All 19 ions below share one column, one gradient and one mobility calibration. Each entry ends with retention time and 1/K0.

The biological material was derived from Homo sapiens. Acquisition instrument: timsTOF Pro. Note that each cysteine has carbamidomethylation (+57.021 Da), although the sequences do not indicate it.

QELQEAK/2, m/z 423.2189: 2.8 min, 1/K0 0.794
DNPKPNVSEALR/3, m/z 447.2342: 32.0 min, 1/K0 0.841
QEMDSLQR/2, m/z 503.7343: 23.6 min, 1/K0 0.840
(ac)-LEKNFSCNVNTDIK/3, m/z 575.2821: 53.0 min, 1/K0 0.892
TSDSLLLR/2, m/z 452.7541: 40.2 min, 1/K0 0.805
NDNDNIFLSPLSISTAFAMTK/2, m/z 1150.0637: 105.0 min, 1/K0 1.277
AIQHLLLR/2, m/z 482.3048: 36.6 min, 1/K0 0.862
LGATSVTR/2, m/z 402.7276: 20.3 min, 1/K0 0.760
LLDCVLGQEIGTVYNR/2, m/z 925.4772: 77.7 min, 1/K0 1.139
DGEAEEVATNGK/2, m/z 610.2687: 21.7 min, 1/K0 0.917
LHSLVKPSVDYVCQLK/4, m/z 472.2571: 49.6 min, 1/K0 0.824
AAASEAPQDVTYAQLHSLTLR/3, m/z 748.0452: 61.9 min, 1/K0 1.002
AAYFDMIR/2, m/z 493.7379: 57.0 min, 1/K0 0.851
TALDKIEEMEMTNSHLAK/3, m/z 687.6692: 57.0 min, 1/K0 0.951
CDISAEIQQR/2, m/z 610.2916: 36.3 min, 1/K0 0.925
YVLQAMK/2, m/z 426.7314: 35.8 min, 1/K0 0.760
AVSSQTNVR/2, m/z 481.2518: 7.4 min, 1/K0 0.815
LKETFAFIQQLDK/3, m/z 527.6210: 66.0 min, 1/K0 0.792
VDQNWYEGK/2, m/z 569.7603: 36.2 min, 1/K0 0.882